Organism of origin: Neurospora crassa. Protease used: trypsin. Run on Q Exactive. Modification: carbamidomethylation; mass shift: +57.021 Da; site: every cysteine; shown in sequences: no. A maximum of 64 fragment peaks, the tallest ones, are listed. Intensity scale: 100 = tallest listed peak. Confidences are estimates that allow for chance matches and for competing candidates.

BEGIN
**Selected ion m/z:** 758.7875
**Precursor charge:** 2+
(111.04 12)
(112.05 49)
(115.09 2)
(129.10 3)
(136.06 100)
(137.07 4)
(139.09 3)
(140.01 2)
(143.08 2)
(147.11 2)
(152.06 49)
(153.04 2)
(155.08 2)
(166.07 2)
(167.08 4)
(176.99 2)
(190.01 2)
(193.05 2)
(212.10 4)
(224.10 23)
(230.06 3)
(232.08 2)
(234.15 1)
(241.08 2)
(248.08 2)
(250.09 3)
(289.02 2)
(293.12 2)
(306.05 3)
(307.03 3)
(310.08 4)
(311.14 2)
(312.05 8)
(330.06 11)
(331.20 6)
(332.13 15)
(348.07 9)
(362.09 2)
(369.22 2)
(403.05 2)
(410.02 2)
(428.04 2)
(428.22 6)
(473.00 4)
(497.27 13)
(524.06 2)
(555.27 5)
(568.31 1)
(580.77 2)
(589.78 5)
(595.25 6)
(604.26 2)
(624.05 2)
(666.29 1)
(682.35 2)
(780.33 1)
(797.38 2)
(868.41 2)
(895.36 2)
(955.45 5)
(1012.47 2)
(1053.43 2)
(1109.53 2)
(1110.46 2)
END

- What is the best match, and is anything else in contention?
  AAS[Phospho]PGSADNAPS[Phospho]PSK
Chance of being right: 0.99

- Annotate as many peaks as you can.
  - a2, 115.09
- y1-H2O, 129.10
- b2, 143.08
- y1, 147.11
- b3-H3PO4, 212.10
- y2, 234.15
- b3, 310.08
- y3, 331.20
- y5-H3PO4, 497.27
- y12-H3PO4++, 555.27
- y6-H3PO4, 568.31
- y5, 595.25
- y12++, 604.26
- y6, 666.29
- y7-H3PO4, 682.35
- y7, 780.33
- y8-H3PO4, 797.38
- y9-H3PO4, 868.41
- y8, 895.36
- y10-H3PO4, 955.45
- y11-H3PO4, 1012.47
- y10, 1053.43
- y12-H3PO4, 1109.53

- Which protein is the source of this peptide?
  SOM1 protein (NCU05791, V5IKI4), residues 263 to 277.

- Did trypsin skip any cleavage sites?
  No missed cleavages.

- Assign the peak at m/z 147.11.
  Ion y1 is the peak at m/z 147.11: the last residue (K), charge 1+.